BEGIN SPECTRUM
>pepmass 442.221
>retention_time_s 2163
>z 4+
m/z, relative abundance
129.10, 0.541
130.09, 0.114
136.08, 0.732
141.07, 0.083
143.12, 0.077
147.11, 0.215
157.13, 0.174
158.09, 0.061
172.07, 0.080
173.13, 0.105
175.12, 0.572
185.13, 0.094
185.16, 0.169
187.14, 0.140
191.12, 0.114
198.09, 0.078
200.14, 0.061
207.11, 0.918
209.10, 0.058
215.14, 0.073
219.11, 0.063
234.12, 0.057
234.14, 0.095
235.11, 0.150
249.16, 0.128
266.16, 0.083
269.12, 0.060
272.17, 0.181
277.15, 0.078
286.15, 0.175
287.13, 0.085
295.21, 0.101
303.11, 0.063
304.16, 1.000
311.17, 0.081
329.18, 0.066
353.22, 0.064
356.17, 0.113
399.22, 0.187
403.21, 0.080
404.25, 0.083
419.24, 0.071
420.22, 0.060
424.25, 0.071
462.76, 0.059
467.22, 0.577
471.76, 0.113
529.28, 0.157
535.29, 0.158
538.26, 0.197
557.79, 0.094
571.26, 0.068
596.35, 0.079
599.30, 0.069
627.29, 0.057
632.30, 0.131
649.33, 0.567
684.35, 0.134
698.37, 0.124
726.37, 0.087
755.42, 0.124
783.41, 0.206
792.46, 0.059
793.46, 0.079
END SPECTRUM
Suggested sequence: FAHKPFTLDGNAYER
Confidence in the match: very high
PTMs: none
Formula: C81H116N22O23
Matched intensity: 39%
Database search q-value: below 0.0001
Precursor neutral mass: 1764.855 Da
Stretches of unproven order: F1-A2, K4-L8
Annotated peaks: imm Y (136.08); y1-NH3 (158.09); y1 (175.12); a2 (191.12); b2 (219.11); y3²⁺ (234.12); y2-H2O (286.15); y2-NH3 (287.13); y2 (304.16); b3 (356.17); b8-H2O²⁺ (462.76); y3 (467.22); b8²⁺ (471.76); b9²⁺ (529.28); y4 (538.26); b10²⁺ (557.79)

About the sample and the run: The material is from Maribacter sp. MAR_2009_72. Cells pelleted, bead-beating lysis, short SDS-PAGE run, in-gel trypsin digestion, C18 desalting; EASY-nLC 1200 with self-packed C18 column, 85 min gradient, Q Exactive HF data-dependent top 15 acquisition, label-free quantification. Sample details: strain: MAR_2009_72 (DSM 29384); material: cells; medium: HaHa_100V with 0.3 g/L casamino acids; treatment: galactose; dose: 2 g/L; time: harvest at OD600 0.25. Proteins were proteolysed with trypsin. Fragment spectra were generated by HCD and measured on Q Exactive HF.